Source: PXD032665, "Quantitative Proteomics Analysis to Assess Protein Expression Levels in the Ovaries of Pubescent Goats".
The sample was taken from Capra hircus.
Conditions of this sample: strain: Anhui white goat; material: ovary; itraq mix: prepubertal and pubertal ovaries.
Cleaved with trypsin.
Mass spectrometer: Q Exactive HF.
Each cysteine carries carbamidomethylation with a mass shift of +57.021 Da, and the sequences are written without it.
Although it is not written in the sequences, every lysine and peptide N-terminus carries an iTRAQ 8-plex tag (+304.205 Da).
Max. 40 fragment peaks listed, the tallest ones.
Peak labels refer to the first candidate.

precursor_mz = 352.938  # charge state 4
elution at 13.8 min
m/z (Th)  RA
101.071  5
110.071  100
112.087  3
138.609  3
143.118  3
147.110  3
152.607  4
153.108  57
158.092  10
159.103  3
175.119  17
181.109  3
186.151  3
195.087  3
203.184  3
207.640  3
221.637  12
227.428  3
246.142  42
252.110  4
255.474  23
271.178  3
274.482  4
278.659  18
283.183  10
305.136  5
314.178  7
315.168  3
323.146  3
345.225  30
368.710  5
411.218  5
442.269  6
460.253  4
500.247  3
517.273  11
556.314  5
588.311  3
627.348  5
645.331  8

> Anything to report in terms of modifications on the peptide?
Yes, this peptide carries deamidation on N8.

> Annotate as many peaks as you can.
175.119 -> y1 | 345.225 -> y3 | 460.253 -> y4 | 517.273 -> y5 | 588.311 -> y6 | 645.331 -> y7 | 442.269 -> b1 | 221.637 -> b1^2 | 556.314 -> b2 | 278.659 -> b2^2 | 627.348 -> b3 | 314.178 -> b3^2 | 255.474 -> b4^3 | 411.218 -> b5^2 | 274.482 -> b5^3 | 158.092 -> y1-17 | 271.178 -> y2-17 | 500.247 -> y5-17 | 195.087 -> int(HG) | 323.146 -> int(NAH) | 110.071 -> imm(H) | 112.087 -> imm(R-17)

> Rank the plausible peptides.
HNAHGAGN(+0.98)GLR
Estimated confidence: 0.99

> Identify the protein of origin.
Protein phosphatase 1B (PPM1B, A0A452FM61), residues 13 to 23; it is shared, with other genes numbering 1.

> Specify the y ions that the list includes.
y1, y3, y4, y5, y6 and y7.

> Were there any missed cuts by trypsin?
It has none.